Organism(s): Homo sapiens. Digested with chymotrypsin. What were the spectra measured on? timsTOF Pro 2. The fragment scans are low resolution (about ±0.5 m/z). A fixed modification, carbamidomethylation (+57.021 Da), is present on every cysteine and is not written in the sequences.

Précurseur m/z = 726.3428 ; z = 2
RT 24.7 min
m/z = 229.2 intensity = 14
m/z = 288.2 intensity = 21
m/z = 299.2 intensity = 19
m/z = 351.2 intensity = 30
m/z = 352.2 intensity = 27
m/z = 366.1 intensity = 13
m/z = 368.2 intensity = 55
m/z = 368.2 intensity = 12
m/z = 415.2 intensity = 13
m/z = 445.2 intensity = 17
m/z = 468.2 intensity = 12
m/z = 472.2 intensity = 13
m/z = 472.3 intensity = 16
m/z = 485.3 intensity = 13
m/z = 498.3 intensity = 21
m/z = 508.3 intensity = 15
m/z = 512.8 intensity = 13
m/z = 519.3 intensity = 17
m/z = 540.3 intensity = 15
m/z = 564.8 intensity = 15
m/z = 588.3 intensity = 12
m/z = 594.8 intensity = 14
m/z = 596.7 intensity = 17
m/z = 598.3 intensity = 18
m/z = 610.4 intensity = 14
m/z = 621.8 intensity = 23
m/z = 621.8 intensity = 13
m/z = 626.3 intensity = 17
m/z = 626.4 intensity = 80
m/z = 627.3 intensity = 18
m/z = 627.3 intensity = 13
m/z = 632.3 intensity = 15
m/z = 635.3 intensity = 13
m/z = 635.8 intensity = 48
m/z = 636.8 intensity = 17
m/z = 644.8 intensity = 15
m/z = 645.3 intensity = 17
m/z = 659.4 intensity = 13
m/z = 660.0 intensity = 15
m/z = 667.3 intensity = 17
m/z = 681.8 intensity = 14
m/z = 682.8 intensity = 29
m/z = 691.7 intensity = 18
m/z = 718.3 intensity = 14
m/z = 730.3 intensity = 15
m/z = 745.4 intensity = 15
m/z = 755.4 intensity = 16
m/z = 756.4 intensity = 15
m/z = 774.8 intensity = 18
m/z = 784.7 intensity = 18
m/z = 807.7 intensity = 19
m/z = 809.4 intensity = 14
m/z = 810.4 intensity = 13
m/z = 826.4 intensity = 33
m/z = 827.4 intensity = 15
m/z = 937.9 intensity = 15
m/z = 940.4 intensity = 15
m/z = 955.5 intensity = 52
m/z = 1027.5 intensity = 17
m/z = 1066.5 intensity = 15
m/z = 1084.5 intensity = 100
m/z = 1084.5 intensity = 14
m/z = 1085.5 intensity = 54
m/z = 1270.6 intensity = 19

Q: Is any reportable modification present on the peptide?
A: Nope.

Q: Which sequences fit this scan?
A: AAKNLQEAEEWY (firm)

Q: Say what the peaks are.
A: 368.2 [y2], 626.3 [y4], 498.3 [b5], 626.4 [b6], 755.4 [b7], 955.5 [b9], 1084.5 [b10], 1270.6 [b11], 635.8 [b11^2], 351.2 [y2-NH3], 809.4 [b8-NH3], 1066.5 [b10-H2O], 598.3 [a6], 826.4 [y6 or b8], 627.3 [b6 isotope]